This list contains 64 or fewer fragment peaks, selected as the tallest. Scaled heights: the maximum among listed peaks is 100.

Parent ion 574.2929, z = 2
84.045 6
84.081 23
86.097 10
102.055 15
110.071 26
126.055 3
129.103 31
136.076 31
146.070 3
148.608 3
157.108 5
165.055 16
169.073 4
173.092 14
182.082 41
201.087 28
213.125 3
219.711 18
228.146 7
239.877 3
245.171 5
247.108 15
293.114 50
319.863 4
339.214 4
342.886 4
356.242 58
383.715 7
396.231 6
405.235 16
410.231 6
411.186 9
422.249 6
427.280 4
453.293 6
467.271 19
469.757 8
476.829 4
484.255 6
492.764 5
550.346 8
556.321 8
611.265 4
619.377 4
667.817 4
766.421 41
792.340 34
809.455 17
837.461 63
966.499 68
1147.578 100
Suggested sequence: RAKPPSEAEY (very high, 99%)
Modifications: none
Elemental formula: C50H78N14O17
Calculated monoisotopic mass: 1146.5669 Da
Protein: Epidermal growth factor receptor kinase substrate 8-like protein 1 (EPS8L1, Q8TE68)
Species: Homo sapiens
Observed mass: 1146.571 Da
Order not shown by the fragments: R1-A2, S6-E7
Marked peaks: 84.05 is Imm-E-H2O, 84.08 is Imm-K-NH3, 102.06 is Imm-E, 136.08 is Imm-Y, 173.09 is int. EA-CO, 182.08 is y1, 201.09 is int. EA, 228.15 is b2, 293.11 is y2-H2O, 339.21 is b3-NH3, 356.24 is b3, 383.72 is b7^2+, 410.23 is b8-H2O^2+, 411.19 is int. PPSE, 453.29 is b4, 550.35 is b5, 611.27 is int. PPSEAE, 619.38 is b6-H2O, 766.42 is b7, 792.34 is y7, 837.46 is b8, 966.50 is b9, 1147.58 is p

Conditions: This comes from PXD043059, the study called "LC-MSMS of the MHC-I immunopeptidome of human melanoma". Organism: Homo sapiens. The sample: extract: MHC class I immunoprecipitated peptides. Note that the peptides were measured with no protease digestion. MS used: orbitrap.